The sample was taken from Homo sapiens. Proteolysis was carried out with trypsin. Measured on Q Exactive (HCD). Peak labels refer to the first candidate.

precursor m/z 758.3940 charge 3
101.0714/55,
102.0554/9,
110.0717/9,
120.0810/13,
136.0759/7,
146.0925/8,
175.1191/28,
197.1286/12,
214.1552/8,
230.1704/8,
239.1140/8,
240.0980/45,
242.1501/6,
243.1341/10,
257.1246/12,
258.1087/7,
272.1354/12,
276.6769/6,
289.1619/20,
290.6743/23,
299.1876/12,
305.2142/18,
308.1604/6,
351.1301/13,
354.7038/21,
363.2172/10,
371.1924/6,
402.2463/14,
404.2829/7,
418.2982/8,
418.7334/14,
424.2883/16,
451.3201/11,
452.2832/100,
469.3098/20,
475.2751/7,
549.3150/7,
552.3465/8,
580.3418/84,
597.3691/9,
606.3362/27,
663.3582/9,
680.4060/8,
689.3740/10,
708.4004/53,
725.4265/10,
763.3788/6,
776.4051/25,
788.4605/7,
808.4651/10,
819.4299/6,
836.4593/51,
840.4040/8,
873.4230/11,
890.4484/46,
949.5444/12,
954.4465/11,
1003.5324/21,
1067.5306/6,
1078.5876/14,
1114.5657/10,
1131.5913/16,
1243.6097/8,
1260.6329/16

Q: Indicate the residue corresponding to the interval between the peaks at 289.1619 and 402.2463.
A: The residue mass of leucine or isoleucine (L/I) is 113.0841, which matches the gap of 113.0844.

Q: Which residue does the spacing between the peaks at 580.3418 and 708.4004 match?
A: Gap 128.0586: glutamine (Q), residue mass 128.0586.

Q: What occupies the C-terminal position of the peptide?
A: R, that is, arginine.

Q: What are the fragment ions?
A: 175.1191 y(1)+ +R | 289.1619 y(2)+ +N | 402.2463 y(3)+ +I | 549.3150 y(4)+ +F | 606.3362 y(5)+ +G | 840.4040 y(7)+ +SM[+15.9949] | 954.4465 y(8)+ +N | 1067.5306 y(9)+ +L | 452.2832 b(1)+ +[+304.2071]-F | 580.3418 b(2)+ +Q | 708.4004 b(3)+ +Q | 836.4593 b(4)+ +Q | 949.5444 b(5)+ +L | 1078.5876 b(6)+ +E | 272.1354 y(2)-NH3+ | 689.3740 y(6)-CH4SO+ | 776.4051 y(7)-CH4SO+ | 890.4484 y(8)-CH4SO+ | 1003.5324 y(9)-CH4SO+ | 1131.5913 y(10)-CH4SO+ | 1260.6329 y(11)-CH4SO+ | 819.4299 b(4)-NH3+ | 424.2883 a(1)+ | 552.3465 a(2)+ | 680.4060 a(3)+ | 808.4651 a(4)+ | 214.1552 internal QL-CO | 240.0980 internal EQ-H2O | 242.1501 internal QL | 243.1341 internal LE | 257.1246 internal QQ | 258.1087 internal EQ | 371.1924 internal QLE | 101.0714 Q immonium | 102.0554 E immonium | 120.0810 F immonium | 305.2142 whole tag

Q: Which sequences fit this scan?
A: [+304.2071]-FQQQLEQLNSM[+15.9949]GFINR
Conf.: firm, 99%

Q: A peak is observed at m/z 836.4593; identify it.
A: m/z 836.4593 is due to b(4)+, that is, the first 4 residues (FQQQ), charge 1+.

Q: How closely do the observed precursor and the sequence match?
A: The calculated m/z comes out at 758.3938, for an error of +0.3 ppm.

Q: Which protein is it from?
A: Ubiquilin-4 (UBQLN4, Q9NRR5), residues 559 to 574.